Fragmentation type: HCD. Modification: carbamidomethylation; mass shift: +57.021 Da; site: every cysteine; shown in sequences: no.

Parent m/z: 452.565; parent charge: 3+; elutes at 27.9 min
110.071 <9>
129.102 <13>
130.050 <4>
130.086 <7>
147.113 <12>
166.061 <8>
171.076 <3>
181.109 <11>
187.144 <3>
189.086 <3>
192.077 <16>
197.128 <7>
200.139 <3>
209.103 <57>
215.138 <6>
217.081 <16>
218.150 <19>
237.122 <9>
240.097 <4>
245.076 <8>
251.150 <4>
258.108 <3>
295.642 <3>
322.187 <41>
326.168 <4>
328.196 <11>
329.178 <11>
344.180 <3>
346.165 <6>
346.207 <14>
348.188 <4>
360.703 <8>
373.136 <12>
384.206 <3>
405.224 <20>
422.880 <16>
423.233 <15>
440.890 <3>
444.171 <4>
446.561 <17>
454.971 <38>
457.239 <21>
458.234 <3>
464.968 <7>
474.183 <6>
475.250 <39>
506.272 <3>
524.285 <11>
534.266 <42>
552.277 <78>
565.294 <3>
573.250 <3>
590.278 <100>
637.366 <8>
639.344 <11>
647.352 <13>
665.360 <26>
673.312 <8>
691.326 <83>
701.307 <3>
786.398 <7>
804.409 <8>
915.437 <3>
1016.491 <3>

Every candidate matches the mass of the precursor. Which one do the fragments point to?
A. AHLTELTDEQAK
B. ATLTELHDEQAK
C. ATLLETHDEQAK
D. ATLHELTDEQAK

A, AHLTELTDEQAK.

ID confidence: 0.99
Peaks accounted for:
* 590.278 = y5
* 691.326 = y6
* 552.277 = b5
* 209.103 = b2
* 534.266 = b5-H2O
* 322.187 = b3
* 475.250 = y4
* 665.360 = b6
* 457.239 = y4-H2O
* 405.224 = b4-H2O
* 218.150 = y2
* 446.561 = precursor-H2O 3+
* 217.081 = int(TD)
* 423.233 = b4
* 346.207 = y3
* 129.102 = y1-H2O
* 647.352 = b6-H2O
* 147.113 = y1
* 373.136 = int(DEQ)
* 524.285 = a5
* 328.196 = y3-H2O
* 181.109 = a2
* 329.178 = y3-NH3
* 110.071 = H immonium
* 804.409 = y7
* 673.312 = y6-H2O
* 245.076 = int(DE)
* 637.366 = a6
* 197.128 = int(LT-H2O)
* 130.086 = y1-NH3
* 786.398 = y7-H2O
* 215.138 = int(LT)
* 474.183 = int(TDEQ)
* 346.165 = y6 2+
* 240.097 = int(EQ-H2O)
* 326.168 = int(LTE-H2O)
* 444.171 = int(DEQA)
* 251.150 = int(HL)
* 189.086 = int(TD-CO)
* 573.250 = y5-NH3
* 258.108 = int(EQ)
* 344.180 = int(LTE)
* 187.144 = int(LT-CO)
* 915.437 = y8-H2O
* 1016.491 = y9-H2O
* 565.294 = y10-H2O 2+
* 200.139 = y2-H2O
* 295.642 = y5 2+